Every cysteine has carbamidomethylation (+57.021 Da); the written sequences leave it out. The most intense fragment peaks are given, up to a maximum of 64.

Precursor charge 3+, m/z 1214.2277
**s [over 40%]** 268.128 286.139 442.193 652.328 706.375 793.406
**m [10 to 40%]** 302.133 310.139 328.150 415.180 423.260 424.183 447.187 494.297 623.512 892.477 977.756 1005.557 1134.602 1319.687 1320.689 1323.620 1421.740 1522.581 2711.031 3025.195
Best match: [+42.0106]-ATAEPETNPIPSQPDEDGAEETGQEIVSPDAYIK - high
Modifications: acetylation on the N-terminus; Theoretical neutral mass: 3639.6588 Da; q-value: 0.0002; Protein: Eukaryotic translation initiation factor 4eb (EIF4E, A0A671WV84); Residues: 2-35; Taxon: Sparus aurata; Order taken from the database: A1-A3, P5-T22, G23-Q24, P29-D30, Y32-K34
Assigned peaks:
ion	m/z
b3-18	268.13
b3	286.14
internal TAE	302.13
internal PET-18	310.14
internal PET	328.15
b4	415.18
y3	423.26
internal PETN	442.19
internal PDAY	447.19
y4	494.30
internal PETNPI	652.33
y6	706.38
y7	793.41
y8	892.48
y9	1005.56
y10	1134.60
y12	1319.69
y12 iso1	1320.69

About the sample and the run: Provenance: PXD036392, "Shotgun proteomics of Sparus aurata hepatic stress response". The origin of the sample is Sparus aurata. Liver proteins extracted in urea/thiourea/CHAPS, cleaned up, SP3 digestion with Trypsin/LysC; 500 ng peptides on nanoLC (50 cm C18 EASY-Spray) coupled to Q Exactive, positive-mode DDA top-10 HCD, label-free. Protease: trypsin. Which instrument? Q Exactive.